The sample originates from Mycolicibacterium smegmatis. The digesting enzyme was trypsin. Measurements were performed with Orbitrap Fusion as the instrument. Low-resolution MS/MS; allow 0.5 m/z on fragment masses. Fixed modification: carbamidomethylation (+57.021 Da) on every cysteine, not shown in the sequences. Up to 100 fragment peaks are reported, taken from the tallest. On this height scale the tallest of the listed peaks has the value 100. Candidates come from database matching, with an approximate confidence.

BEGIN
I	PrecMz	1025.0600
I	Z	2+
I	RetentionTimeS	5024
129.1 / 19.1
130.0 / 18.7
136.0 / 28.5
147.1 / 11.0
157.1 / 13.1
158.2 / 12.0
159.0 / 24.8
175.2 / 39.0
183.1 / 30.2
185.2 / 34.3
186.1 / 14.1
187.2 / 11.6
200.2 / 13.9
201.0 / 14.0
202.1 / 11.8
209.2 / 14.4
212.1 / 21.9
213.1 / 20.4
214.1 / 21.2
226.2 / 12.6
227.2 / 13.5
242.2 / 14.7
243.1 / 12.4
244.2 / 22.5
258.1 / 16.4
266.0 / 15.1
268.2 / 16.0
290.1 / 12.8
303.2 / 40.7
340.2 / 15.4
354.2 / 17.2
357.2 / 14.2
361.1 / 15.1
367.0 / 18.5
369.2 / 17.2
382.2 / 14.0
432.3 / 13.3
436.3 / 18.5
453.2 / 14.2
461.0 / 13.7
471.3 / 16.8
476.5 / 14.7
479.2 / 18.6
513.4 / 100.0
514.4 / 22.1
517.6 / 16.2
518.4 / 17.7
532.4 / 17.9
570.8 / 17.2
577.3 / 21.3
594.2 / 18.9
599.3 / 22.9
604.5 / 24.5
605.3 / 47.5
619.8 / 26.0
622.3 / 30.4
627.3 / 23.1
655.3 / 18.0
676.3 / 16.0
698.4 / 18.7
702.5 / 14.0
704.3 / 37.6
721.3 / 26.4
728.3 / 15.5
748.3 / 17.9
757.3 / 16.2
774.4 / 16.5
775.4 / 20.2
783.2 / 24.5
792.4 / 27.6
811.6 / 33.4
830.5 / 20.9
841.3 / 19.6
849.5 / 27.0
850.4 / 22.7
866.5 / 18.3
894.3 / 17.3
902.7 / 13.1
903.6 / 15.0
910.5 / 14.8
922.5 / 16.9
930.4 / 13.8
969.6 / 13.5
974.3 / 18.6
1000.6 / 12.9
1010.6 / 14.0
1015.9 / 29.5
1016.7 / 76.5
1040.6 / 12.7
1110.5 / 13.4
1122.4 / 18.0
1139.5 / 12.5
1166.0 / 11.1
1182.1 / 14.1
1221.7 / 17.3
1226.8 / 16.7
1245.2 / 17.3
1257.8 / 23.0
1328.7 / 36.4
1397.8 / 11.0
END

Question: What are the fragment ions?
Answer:
129.1	y1-H2O
147.1	y1
214.1	a2
242.2	b2
303.2	y3
340.2	b3-NH3
357.2	b3
513.4	y5
514.4	y5 isotope
605.3	b6-NH3
622.3	b6
627.3	y6
698.4	y7
704.3	b7-NH3
721.3	b7
774.4	b8-H2O
775.4	b8-NH3
783.2	y15^2+
792.4	b8
811.6	y8
910.5	y9
922.5	b9-NH3
1010.6	b10
1139.5	b11
1257.8	y12
1328.7	y13

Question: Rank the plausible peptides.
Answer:
  QLDGAHVAFAEVIANPIGVK (firm)